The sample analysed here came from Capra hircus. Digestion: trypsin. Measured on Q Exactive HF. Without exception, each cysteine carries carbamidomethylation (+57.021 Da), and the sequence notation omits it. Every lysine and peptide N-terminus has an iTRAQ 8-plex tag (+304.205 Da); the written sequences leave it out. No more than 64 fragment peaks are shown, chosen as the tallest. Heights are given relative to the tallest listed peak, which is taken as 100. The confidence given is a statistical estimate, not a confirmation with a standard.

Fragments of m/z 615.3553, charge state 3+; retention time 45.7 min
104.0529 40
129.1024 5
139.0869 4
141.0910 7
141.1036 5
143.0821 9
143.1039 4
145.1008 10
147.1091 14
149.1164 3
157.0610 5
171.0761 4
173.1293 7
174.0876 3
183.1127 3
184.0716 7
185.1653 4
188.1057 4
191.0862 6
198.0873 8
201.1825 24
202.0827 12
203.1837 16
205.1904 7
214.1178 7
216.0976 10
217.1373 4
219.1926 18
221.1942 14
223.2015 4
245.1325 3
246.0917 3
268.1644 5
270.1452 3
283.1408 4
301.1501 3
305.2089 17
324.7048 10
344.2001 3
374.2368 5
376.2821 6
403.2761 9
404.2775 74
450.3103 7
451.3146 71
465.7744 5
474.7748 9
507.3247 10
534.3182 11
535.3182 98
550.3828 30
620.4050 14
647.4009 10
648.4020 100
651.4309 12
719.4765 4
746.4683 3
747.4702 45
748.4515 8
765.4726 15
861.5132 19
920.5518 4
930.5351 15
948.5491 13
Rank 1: VMLVNSMNTVK
Est. probability: 0.99
Elemental formula: C66[13C]14H142N20[15N]2O22S2; Mass error: -4.3 ppm; Bonds covered: 10 of 10; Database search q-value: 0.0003; Residues whose order the peaks leave open: none
Fragment annotation: 451.3146: y1 +K | 550.3828: y2 +V | 651.4309: y3 +T | 765.4726: y4 +N | 404.2775: b1 +V | 535.3182: b2 +M | 648.4020: b3 +L | 747.4702: b4 +V | 861.5132: b5 +N | 948.5491: b6 +S | 748.4515: y4-NH3 | 374.2368: y4-H2O^2 | 930.5351: b6-H2O | 376.2821: a1 | 507.3247: a2 | 620.4050: a3 | 719.4765: a4 | 920.5518: a6 | 174.0876: NS-CO internal | 184.0716: NS-H2O internal | 198.0873: NT-H2O internal | 202.0827: NS internal | 214.1178: VN internal | 216.0976: NT internal | 217.1373: ML-CO internal | 245.1325: ML internal | 246.0917: MN internal | 283.1408: VNS-H2O internal | 301.1501: VNS internal | 344.2001: MLV internal | 104.0529: immonium M | 305.2089: tag ion